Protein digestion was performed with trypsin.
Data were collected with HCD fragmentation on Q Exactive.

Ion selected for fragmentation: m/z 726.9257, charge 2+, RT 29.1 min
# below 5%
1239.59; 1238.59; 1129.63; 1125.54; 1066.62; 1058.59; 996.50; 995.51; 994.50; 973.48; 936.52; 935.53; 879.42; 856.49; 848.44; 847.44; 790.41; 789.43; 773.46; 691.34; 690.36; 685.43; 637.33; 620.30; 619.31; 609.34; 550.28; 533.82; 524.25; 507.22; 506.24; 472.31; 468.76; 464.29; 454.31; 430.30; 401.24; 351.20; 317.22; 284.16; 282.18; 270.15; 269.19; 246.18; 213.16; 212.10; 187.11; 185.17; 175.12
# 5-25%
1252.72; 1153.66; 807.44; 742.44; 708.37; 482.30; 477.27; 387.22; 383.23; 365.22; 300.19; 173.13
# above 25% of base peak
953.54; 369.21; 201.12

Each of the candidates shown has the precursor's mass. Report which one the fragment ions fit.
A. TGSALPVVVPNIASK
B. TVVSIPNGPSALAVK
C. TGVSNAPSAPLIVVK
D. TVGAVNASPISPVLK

B, TVVSIPNGPSALAVK.

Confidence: 0.99
Ions assigned: {"173.13": "a2", "187.11": "int. VS", "201.12": "b2", "212.10": "int. PN", "246.18": "y2", "282.18": "b3-H2O", "300.19": "b3", "317.22": "y3", "369.21": "b4-H2O", "387.22": "b4", "430.30": "y4", "468.76": "y10-NH3²⁺", "477.27": "y10²⁺", "482.30": "b5-H2O", "524.25": "int. PNGPSA", "533.82": "y11²⁺", "685.43": "y7", "742.44": "y8", "856.49": "y9", "935.53": "y10-H2O", "936.52": "y10-NH3", "953.54": "y10", "1066.62": "y11", "1153.66": "y12", "1252.72": "y13"}